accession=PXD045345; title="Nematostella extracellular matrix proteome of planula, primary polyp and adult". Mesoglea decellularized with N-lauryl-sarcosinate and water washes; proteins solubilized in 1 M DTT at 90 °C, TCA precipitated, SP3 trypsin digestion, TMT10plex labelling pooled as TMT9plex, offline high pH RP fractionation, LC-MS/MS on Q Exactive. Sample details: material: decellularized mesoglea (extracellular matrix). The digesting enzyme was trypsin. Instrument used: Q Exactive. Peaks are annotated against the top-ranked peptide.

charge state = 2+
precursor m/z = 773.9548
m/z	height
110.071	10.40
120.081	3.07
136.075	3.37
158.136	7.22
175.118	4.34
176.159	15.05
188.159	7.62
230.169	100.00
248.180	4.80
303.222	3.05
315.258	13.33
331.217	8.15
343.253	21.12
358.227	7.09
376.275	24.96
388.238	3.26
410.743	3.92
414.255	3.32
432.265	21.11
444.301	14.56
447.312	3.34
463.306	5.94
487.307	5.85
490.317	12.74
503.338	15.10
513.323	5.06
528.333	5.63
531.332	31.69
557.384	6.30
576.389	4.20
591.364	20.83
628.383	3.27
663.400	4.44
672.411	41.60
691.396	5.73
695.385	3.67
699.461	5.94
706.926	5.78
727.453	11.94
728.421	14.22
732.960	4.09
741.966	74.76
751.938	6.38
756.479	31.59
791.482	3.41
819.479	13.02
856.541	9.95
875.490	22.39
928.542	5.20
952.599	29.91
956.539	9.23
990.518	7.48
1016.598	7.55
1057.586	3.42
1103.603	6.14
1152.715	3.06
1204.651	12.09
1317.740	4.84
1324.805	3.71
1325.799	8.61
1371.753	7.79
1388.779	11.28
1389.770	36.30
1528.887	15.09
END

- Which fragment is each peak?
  [(376.28, "y1 +K[TMT6plex]"), (490.32, "y2 +N"), (591.36, "y3 +T"), (728.42, "y4 +H"), (875.49, "y5 +F"), (990.52, "y6 +D"), (1103.60, "y7 +L"), (1204.65, "y8 +T"), (343.25, "b1 +[TMT6plex]-L"), (444.30, "b2 +T"), (557.38, "b3 +L"), (672.41, "b4 +D"), (819.48, "b5 +F"), (956.54, "b6 +H"), (1057.59, "b7 +T"), (315.26, "a1"), (791.48, "a5"), (928.54, "a6"), (110.07, "imm(H)"), (120.08, "imm(F)"), (230.17, "whole tag")]

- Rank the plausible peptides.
  [TMT6plex]-LTLDFHTNK[TMT6plex] (confidence 99%)

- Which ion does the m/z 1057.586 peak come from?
  For m/z 1057.586, the assignment is b7: the first 7 residues (LTLDFHT), charge 1+.

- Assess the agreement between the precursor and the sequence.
  The calculated m/z is 773.9533, so the error is +1.9 ppm.

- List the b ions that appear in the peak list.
  b1, b2, b3, b4, b5, b6 and b7.